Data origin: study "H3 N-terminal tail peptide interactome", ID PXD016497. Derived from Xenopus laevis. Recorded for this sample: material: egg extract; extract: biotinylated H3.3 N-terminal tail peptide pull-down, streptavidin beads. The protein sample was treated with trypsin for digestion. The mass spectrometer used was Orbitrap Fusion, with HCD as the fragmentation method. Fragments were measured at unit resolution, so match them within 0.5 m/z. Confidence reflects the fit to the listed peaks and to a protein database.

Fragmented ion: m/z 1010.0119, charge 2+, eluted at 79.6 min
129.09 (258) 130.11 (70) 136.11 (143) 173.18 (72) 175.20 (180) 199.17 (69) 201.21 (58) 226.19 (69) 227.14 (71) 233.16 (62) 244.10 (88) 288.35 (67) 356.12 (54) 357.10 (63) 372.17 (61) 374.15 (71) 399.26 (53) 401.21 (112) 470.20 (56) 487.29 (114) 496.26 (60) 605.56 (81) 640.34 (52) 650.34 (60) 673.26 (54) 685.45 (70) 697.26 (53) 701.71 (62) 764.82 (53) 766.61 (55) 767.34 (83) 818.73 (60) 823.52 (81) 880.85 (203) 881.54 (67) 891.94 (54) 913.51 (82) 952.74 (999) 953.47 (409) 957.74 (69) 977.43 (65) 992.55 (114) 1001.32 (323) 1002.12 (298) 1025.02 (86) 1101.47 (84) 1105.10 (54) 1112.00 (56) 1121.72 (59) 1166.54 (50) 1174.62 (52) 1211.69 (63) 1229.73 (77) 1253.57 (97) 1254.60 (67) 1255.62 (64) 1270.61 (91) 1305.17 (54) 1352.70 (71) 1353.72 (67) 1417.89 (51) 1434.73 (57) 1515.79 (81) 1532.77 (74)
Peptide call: DGSNLYVSAAEELIRPER
Reliability: confident
Modified residues: none
Elemental formula: C86H139N25O31
Monoisotopic mass: 2018.0069 Da
Explained intensity: 51%
Backbone bonds with an ion: 9 of 17
Neutral mass: 2018.009 Da
Peaks accounted for: 175.20 = y(1), 401.21 = y(3), 1270.61 = y(11), 685.45 = y(12)++, 1532.77 = y(13), 767.34 = y(13)++, 823.52 = y(14)++, 880.85 = y(15)++, 952.74 = y(17)++, 173.18 = b(2), 374.15 = b(4), 487.29 = b(5), 650.34 = b(6), 766.61 = y(6)-NH3, 1166.54 = y(10)-NH3, 1253.57 = y(11)-NH3, 1352.70 = y(12)-NH3, 1515.79 = y(13)-NH3, 356.12 = b(4)-H2O, 357.10 = b(4)-NH3, 470.20 = b(5)-NH3, 1434.73 = a(14), 1001.32 = precursor-H2O++, 136.11 = immonium Y, 1254.60 = y(11)-NH3 isotope, 1353.72 = y(12)-NH3 isotope